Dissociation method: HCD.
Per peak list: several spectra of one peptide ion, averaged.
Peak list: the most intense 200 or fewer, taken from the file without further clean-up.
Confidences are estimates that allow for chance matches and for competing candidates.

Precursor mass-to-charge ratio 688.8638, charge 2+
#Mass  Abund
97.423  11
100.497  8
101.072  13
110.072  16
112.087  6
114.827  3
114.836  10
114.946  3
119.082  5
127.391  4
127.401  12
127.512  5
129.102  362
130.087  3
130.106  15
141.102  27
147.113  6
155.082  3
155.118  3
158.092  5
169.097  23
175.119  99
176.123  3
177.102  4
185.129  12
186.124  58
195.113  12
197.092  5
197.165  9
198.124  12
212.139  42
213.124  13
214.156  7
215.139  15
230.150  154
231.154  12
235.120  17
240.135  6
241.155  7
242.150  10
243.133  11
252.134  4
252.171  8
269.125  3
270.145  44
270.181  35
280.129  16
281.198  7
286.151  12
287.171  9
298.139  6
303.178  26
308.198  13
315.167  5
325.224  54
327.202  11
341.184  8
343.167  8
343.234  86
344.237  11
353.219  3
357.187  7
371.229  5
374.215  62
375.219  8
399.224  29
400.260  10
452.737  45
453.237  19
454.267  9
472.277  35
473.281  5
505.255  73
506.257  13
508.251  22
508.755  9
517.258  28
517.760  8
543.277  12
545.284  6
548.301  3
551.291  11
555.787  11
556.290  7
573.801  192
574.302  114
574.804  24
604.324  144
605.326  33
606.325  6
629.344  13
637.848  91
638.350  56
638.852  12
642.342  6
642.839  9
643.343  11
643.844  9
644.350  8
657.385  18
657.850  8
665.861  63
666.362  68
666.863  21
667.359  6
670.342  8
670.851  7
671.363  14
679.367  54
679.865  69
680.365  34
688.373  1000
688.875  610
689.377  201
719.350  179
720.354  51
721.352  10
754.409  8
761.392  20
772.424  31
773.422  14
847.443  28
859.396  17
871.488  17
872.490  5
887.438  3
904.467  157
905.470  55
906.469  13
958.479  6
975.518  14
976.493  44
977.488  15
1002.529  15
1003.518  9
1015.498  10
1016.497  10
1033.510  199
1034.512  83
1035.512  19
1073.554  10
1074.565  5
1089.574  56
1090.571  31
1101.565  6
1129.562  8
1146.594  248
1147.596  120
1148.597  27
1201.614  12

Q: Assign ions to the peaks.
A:
m/z 175.119: y1
m/z 303.178: y2
m/z 374.215: y3
m/z 505.255: y4
m/z 604.324: y5
m/z 719.350: y6
m/z 230.150: b2
m/z 343.234: b3
m/z 472.277: b4
m/z 1003.518: b8
m/z 158.092: y1-17
m/z 286.151: y2-17
m/z 357.187: y3-17
m/z 887.438: y7-18
m/z 1129.562: y9-18
m/z 212.139: b2-18
m/z 213.124: b2-17
m/z 325.224: b3-18
m/z 454.267: b4-18
m/z 975.518: a8
m/z 679.865: precursor-18^2+
m/z 353.219: int(KLE-18)
m/z 371.229: int(KLE)
m/z 101.072: Q immonium
m/z 112.087: R-17 immonium
m/z 176.123: y1 isotope
m/z 231.154: b2 isotope
m/z 344.237: b3 isotope
m/z 375.219: y3 isotope
m/z 473.281: b4 isotope
m/z 506.257: y4 isotope
m/z 605.326: y5 isotope
m/z 606.325: y5 2nd isotope
m/z 680.365: precursor-18^2+ isotope
m/z 720.354: y6 isotope
m/z 721.352: y6 2nd isotope

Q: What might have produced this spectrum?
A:
1) TKLEK[Carboxymethyl]DVMAQR, probability 99%

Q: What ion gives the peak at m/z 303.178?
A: m/z 303.178: y2, the last 2 residues (QR), charge 1+.

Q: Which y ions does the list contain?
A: y1, y2, y3, y4, y5 and y6.

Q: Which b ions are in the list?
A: b2, b3, b4 and b8.